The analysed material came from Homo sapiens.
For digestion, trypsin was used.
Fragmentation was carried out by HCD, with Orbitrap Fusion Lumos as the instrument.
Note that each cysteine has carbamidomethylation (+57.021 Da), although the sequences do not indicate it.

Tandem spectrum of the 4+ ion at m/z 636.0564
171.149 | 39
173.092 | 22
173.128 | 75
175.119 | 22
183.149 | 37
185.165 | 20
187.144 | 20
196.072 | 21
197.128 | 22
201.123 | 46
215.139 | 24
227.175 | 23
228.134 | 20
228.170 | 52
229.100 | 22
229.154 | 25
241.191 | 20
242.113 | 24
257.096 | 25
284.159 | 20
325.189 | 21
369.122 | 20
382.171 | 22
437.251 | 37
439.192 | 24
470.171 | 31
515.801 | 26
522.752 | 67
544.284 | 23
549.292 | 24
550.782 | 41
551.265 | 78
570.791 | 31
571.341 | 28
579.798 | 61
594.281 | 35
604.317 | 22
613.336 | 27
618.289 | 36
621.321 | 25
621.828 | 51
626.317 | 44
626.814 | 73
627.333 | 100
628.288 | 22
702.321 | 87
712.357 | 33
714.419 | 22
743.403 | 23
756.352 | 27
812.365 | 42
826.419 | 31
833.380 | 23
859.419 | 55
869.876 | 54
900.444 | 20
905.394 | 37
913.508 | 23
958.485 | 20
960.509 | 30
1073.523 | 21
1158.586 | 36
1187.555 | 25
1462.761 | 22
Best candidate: VVTVFSVADGYSENN[+0.9840]VFYGHHAK
Probability: 75%
Lower-ranked matches: VVTVFSVADGYSEN[+0.9840]NVFYGHHAK, 10%
Protein match: WD repeat-containing protein 1 (WDR1, O75083)
Location: 512-534
Peak labels for the first candidate:
549.29: y5
712.36: y6
859.42: y7
958.49: y8
1073.52: y9
1187.56: y10
594.28: y10^2
702.32: y12^2
812.37: y14^2
869.88: y15^2
905.39: y16^2
201.12: y2-NH3
714.42: b7-H2O
171.15: a2